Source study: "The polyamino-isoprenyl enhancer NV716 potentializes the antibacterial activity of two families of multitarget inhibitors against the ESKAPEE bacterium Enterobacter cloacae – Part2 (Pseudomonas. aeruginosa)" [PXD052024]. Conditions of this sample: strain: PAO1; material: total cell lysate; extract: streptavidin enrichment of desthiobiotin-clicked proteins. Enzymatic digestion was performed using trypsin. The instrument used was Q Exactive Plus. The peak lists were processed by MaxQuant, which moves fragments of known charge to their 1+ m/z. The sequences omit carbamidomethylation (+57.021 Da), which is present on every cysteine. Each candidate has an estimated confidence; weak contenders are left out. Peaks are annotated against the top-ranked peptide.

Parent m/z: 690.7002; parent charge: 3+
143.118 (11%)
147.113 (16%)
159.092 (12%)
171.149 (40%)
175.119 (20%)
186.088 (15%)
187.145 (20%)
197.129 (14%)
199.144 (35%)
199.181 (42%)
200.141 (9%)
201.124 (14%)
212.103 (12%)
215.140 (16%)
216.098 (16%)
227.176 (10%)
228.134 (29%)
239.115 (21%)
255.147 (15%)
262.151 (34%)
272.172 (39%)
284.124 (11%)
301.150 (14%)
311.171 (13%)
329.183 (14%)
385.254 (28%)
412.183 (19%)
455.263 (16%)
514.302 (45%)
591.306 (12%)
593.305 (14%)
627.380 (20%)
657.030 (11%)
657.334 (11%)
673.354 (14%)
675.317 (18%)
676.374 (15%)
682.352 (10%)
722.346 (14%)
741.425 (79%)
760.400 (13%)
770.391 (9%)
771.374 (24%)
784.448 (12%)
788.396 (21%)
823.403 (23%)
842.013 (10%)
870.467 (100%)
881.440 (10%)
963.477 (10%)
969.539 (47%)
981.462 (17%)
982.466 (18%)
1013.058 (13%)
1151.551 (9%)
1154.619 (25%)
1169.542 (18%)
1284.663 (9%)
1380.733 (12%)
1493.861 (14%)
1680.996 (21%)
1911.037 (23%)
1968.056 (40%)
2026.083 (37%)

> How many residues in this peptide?
18 amino acid residues.

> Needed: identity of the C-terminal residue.
Arginine (R).

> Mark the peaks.
- 175.119: y1
- 272.172: y2
- 385.254: y3
- 514.302: y4
- 627.380: y5
- 741.425: y6
- 870.467: y7
- 969.539: y8
- 1154.619: y10
- 199.144: b2
- 255.147: y2-NH3
- 682.352: y12-NH3 2+
- 673.354: b6-NH3
- 171.149: a2
- 284.124: internal-PEG
- 311.171: internal-ITN-H2O
- 329.183: internal-ITN
- 412.183: internal-PEGQ

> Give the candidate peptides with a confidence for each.
VVITNYPEGQVENLELPR
Assignment confidence: high
Also possible: none in contention

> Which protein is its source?
Glutamine--tRNA ligase (glnS, Q9I2U8), residues 353 to 370.

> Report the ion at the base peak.
The identity of the m/z 870.467 peak is y7: the last 7 residues (ENLELPR), charge 1+.

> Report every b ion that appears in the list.
b2.